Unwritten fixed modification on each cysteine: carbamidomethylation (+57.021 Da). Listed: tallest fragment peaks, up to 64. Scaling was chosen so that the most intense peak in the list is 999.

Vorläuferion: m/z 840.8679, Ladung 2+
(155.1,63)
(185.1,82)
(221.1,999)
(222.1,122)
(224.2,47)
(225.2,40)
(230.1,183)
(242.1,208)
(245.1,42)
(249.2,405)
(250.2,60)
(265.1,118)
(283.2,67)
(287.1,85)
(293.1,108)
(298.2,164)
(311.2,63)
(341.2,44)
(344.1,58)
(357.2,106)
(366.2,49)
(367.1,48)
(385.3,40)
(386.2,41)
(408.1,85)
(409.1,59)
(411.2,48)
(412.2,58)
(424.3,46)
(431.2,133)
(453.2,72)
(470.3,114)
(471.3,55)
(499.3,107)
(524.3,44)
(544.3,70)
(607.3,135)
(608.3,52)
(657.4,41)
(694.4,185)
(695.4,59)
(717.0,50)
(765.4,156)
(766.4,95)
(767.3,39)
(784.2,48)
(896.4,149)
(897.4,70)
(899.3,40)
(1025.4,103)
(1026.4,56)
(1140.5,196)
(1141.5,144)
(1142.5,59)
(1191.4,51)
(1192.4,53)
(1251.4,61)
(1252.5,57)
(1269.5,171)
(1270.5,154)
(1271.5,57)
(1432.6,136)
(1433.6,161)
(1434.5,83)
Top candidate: TFYEDEMASHLDSK(+8) (prob. 99%)
Mods: a heavy SILAC label on K14
Molecular formula: C66[13C]6H105N15[15N]2O27S
Calculated mass: 1679.7229 Da
Share of listed intensity explained: 60%
Taxon: Homo sapiens
Neutral mass: 1679.721 Da
Peaks accounted for: 155.1: y1, 221.1: a2, 224.2: y2-18, 242.1: y2, 249.2: b2, 357.2: y3, 412.2: b3, 453.2: y4-17, 470.3: y4, 607.3: y5, 608.3: y5 isotope, 694.4: y6, 695.4: y6 isotope, 717.0: y12(2+), 765.4: y7, 766.4: y7 isotope, 896.4: y8, 897.4: y8 isotope, 899.3: b7-17, 1025.4: y9, 1026.4: y9 isotope, 1140.5: y10, 1141.5: y10 isotope, 1251.4: y11-18, 1269.5: y11, 1270.5: y11 isotope, 1432.6: y12

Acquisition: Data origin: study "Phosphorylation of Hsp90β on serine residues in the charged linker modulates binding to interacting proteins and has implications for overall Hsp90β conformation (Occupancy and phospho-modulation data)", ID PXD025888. The biological source of the sample is Homo sapiens. MS/MS acquired on Orbitrap Fusion. The fragment scans are low resolution (about ±0.5 m/z).